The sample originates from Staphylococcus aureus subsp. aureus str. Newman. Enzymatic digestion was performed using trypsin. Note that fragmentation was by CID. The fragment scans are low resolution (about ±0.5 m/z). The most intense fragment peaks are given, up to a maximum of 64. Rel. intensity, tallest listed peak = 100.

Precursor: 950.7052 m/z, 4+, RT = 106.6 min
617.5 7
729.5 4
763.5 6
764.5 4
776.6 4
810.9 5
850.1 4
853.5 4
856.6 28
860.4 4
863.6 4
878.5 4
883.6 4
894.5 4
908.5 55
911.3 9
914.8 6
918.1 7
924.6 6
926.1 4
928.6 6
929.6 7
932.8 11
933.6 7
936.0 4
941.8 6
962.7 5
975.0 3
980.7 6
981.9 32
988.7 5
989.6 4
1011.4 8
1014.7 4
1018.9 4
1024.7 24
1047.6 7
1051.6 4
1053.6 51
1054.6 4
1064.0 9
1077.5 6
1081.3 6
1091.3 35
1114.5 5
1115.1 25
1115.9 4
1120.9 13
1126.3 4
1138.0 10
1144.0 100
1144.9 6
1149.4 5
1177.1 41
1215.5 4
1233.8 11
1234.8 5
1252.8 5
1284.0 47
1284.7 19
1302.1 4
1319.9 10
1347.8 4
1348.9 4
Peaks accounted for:
y8	894.5
y17++	911.3
y24++	1284.0
y25+++ +R	908.5
y30+++	1091.3
y32+++ +SA	1144.0
b8	729.5
b11 +QGY	1077.5
b12 +R	1233.8
y29+++ or b31-H2O+++	1053.6
b12 isotope	1234.8
Peptide matches:
* ASLVSAISQGYRPGDFESITVTVDADKPSSPC[Carbamidomethyl]GAC[Carbamidomethyl]R with an M+1 precursor (0.50)
* ASLVSAISQ[Deamidated]GYRPGDFESITVTVDADKPSSPC[Carbamidomethyl]GAC[Carbamidomethyl]R (0.10)
* ASLVSAISQGYR[Deamidated]PGDFESITVTVDADKPSSPC[Carbamidomethyl]GAC[Carbamidomethyl]R (0.10)
* another sequence or form (0.30)
Precursor neutral mass: 3798.792 Da (M+1 peak)